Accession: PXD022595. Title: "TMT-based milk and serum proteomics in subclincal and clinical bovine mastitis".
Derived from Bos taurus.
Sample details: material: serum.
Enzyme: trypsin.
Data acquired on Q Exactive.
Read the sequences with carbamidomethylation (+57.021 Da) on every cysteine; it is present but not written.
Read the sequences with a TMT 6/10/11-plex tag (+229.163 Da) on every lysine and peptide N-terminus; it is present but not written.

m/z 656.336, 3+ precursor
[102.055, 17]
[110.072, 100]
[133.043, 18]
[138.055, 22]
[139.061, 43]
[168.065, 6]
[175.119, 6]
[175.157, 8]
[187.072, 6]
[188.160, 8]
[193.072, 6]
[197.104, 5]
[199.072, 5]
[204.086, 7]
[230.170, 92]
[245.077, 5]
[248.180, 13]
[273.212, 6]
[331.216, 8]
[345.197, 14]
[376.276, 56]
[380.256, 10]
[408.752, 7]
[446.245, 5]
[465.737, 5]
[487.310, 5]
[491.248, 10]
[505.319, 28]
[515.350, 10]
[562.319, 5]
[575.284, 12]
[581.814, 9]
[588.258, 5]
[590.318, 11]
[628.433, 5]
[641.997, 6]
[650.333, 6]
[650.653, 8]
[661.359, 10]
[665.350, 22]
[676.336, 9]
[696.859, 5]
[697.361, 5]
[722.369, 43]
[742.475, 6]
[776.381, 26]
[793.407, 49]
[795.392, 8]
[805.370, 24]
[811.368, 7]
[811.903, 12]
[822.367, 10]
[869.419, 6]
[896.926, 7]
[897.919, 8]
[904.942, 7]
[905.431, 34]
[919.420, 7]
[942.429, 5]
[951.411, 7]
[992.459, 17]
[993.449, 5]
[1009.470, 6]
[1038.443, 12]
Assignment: DTETENCENIRK
Reliability: 0.99
Modified residues: only the fixed ones
Molecular formula: C74[13C]8H137N21[15N]2O30S
Explained intensity: 34%
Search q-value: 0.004
From protein: Mannose-binding protein C (MBL, O02659)
Species: Bos taurus
Measured neutral mass: 1965.986 Da
What each peak is:
m/z 376.276: y1
m/z 380.256: y4++
m/z 581.814: y7++
m/z 696.859: y9++
m/z 811.903: y11++
m/z 345.197: b1
m/z 446.245: b2
m/z 575.284: b3
m/z 676.336: b4
m/z 805.370: b5
m/z 919.420: b6
m/z 515.350: y2-NH3
m/z 628.433: y3-NH3
m/z 742.475: y4-NH3
m/z 650.333: parent-H2O+++
m/z 650.653: parent-NH3+++
m/z 102.055: immonium E
m/z 133.043: immonium C(cam)
m/z 230.170: intact tag
m/z 697.361: y9++ iso1